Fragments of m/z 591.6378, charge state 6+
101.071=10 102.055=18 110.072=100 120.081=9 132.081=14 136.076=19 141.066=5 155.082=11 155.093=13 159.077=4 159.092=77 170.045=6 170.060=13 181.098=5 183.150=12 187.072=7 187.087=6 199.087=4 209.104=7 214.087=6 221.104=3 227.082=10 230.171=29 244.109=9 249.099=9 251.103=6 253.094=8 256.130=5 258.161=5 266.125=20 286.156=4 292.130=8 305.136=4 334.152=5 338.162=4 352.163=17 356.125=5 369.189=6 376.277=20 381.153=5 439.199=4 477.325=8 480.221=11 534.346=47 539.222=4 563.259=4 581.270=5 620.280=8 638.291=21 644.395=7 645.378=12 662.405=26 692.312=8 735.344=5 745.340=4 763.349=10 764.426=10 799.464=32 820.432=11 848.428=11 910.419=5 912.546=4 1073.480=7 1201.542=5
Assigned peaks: 110.072 imm H, 159.092 imm W, 534.346 y3, 799.464 y5, 230.171 tag ion, 662.405 y4, 638.291 b6, 266.125 HQ internal, 376.277 y1, 136.076 imm Y, 102.055 imm E, 352.163 b3, 645.378 y4-NH3, 848.428 b8, 820.432 a8, 480.221 b4, 155.082 GP internal, 101.071 imm Q, 244.109 WG internal, 120.081 imm F, 253.094 DH internal, 292.130 YQ internal, 620.280 b6-H2O, 477.325 y2, 209.104 HA internal, 644.395 y4-H2O, 187.072 GE internal, 381.153 DHQ internal, 581.270 b5, 334.152 b3-H2O, 735.344 b7, 256.130 TGP internal, 258.161 VW-CO internal, 141.066 TG-H2O internal, 439.199 FYQ internal, 159.077 TG internal, 912.546 y6, 286.156 VW internal, 563.259 b5-H2O
Candidate: VDHQTGPIVWGEPGTNGQHAFYQLIHQGTK(+229.16)
Confidence: 90%
Mods: a TMT 6/10/11-plex tag on K30
Chemical formula: C157[13C]4H239N44[15N]O46
Share of listed intensity explained: 78%
Protein's organism: Homo sapiens
Order taken from the database: V1-H3, V9-L24

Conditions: Sample from Homo sapiens. The sample: strain: iPSC line with NKX2-1 GFP and SFTPC tdTomato reporters; material: iPSC-derived alveolar epithelial type 2 cells; genotype: doxycycline-inducible KRAS G12D in AAVS1; extract: whole proteome; tmt mix: doxycycline vs vehicle. The digest was prepared with trypsin. Acquisition instrument: Q Exactive HF-X. Where isotope peaks gave a fragment's charge, it was converted to its singly charged m/z.